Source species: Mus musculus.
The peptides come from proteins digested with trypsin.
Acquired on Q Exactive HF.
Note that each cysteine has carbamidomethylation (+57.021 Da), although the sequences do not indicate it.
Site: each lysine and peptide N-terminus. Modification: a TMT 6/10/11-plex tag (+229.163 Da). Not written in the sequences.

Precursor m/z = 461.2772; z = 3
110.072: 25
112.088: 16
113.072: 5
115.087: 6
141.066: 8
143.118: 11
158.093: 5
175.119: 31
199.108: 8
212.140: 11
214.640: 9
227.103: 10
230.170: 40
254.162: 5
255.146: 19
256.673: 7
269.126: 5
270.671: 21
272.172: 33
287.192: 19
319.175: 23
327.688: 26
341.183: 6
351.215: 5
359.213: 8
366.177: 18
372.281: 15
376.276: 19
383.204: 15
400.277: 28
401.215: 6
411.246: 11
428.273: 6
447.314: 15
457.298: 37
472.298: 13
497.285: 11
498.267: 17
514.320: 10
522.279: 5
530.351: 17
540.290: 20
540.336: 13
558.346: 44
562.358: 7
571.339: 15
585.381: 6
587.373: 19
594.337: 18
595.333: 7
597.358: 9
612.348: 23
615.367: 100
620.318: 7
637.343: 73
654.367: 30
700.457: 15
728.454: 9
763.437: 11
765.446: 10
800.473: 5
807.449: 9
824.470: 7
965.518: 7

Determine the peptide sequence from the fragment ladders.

Converting the precursor at m/z 461.2772 (3+) to neutral mass gives 1380.810 Da.

The y series is read from the C-terminus and starts from water plus a proton (19.018):
y1 175.119: +156.101 = R
y2 272.172: +97.053 = P
y3 428.273: +156.101 = R
y5 654.367: +226.094 = a mass that would fit E + P
y7 824.470: +170.103 = a mass that would fit A + V, or G + L/I
Spacing between the final y ion and MH+: 557.35 = residues not identified by this step

b ions read from the N-terminal end; the starting point is a proton (1.007):
b1 287.192: +286.185 = G with the terminal +229.16
b2 400.277: +113.085 = L/I
b3 457.298: +57.021 = G
b4 558.346: +101.048 = T
b5 615.367: +57.021 = G
b6 728.454: +113.087 = L/I

From these steps alone: GLGTGL[226.094]RPR. Each L may be isoleucine.

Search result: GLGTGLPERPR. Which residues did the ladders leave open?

PE weighs 226.095, for the gap of 226.094.
Its calculated mass is 1380.804 Da, and the precursor gives 1380.810.

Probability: 99%
Labelled peaks:
112.088 Imm-R-17
158.093 y1-17
175.119 y1
199.108 int(PE-28)
214.640 y3(2+)
227.103 int(PE)
230.170 intact tag
254.162 y2-18
255.146 y2-17
272.172 y2
287.192 b1
319.175 y5-17(2+)
327.688 y5(2+)
372.281 a2
383.204 int(PER)
400.277 b2
411.246 y3-17
428.273 y3
457.298 b3
530.351 a4
540.290 y4-17
540.336 b4-18
558.346 b4
587.373 a5
597.358 b5-18
615.367 b5
637.343 y5-17
654.367 y5
700.457 a6
728.454 b6
807.449 y7-17
824.470 y7
965.518 y9-17